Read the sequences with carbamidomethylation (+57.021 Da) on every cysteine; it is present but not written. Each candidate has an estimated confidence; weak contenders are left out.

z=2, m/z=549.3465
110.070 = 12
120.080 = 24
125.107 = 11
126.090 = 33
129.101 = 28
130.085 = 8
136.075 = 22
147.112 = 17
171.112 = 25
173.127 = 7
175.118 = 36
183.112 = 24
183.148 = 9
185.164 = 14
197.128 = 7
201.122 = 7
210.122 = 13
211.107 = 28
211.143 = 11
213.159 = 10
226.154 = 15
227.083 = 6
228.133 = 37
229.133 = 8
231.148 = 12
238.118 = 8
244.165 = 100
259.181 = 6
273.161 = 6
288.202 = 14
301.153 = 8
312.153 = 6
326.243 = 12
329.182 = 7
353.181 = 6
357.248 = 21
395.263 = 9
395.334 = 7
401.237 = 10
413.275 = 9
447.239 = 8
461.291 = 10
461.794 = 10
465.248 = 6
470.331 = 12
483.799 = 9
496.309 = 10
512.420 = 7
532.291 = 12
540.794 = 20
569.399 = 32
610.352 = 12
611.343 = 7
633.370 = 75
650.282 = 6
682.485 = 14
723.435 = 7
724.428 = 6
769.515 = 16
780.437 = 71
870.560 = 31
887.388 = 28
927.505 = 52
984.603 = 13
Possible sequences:
  LNTSIVLLPK | 0.99
Error: -6.5 ppm; Explained intensity: 41%; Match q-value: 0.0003; Neutral mass: 1096.678 Da; Stretches of unproven order: none
Explained peaks:
110.070 = 12 ?
120.080 = 24 ?
125.107 = 11 ?
126.090 = 33 ?
129.101 = 28 y1-H2O
130.085 = 8 y1-NH3
136.075 = 22 ?
147.112 = 17 y1
171.112 = 25 ?
173.127 = 7 ?
175.118 = 36 ?
183.112 = 24 ?
183.148 = 9 ?
185.164 = 14 ?
197.128 = 7 ?
201.122 = 7 ?
210.122 = 13 b2-H2O
211.107 = 28 b2-NH3
211.143 = 11 ?
213.159 = 10 ?
226.154 = 15 y2-H2O
227.083 = 6 ?
228.133 = 37 b2
229.133 = 8 ?
231.148 = 12 ?
238.118 = 8 ?
244.165 = 100 y2
259.181 = 6 ?
273.161 = 6 ?
288.202 = 14 ?
301.153 = 8 ?
312.153 = 6 b3-NH3
326.243 = 12 int(IVL)
329.182 = 7 b3
353.181 = 6 ?
357.248 = 21 y3
395.263 = 9 ?
395.334 = 7 ?
401.237 = 10 int(TSIV)
413.275 = 9 int(SIVL)
447.239 = 8 ?
461.291 = 10 ?
461.794 = 10 ?
465.248 = 6 ?
470.331 = 12 y4
483.799 = 9 y9-H2O++
496.309 = 10 ?
512.420 = 7 ?
532.291 = 12 ?
540.794 = 20 ?
569.399 = 32 y5
610.352 = 12 b6-H2O
611.343 = 7 b6-NH3
633.370 = 75 ?
650.282 = 6 ?
682.485 = 14 y6
723.435 = 7 b7-H2O
724.428 = 6 ?
769.515 = 16 y7
780.437 = 71 ?
870.560 = 31 y8
887.388 = 28 ?
927.505 = 52 ?
984.603 = 13 y9

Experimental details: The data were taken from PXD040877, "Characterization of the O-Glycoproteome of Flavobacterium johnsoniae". The biological material was derived from Flavobacterium johnsoniae UW101. Experimental condition: strain: UW101; material: soluble fraction; extract: SDS-PAGE gel bands, trypsin digest. enzyme=trypsin. Measured on Orbitrap Fusion Lumos.